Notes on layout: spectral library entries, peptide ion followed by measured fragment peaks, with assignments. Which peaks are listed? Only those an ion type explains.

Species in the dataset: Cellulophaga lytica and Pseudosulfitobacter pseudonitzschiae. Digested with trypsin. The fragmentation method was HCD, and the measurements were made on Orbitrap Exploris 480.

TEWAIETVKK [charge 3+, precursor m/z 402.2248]
102.06	59	immonium E
129.10	100	y1-H2O
130.09	18	y1-NH3
147.11	41	y1
159.09	92	immonium W
203.10	97	a2
231.10	42	b2
275.21	23	y2
359.23	7	y6++
374.28	11	y3
394.75	11	y7++
417.18	13	b3
475.33	32	y4
479.28	22	y8-NH3++
487.79	15	y8++
488.21	17	b4
543.31	8	y9-H2O++
604.37	49	y5
717.45	50	y6
788.49	52	y7
Confidence in the match: 0.99

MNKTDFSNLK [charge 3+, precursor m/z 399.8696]
101.11	3	immonium K
104.05	35	immonium M
120.08	14	immonium F
129.10	100	y1-H2O
130.09	32	y1-NH3
147.11	61	y1
260.20	6	y2
374.24	4	y3
461.27	15	y4
476.76	6	y8++
524.77	4	y9-H2O++
525.27	8	y9-NH3++
533.78	9	y9++
608.34	13	y5
723.37	10	y6
806.40	4	y7-H2O
807.39	3	y7-NH3
824.42	25	y7
Confidence in the match: 0.99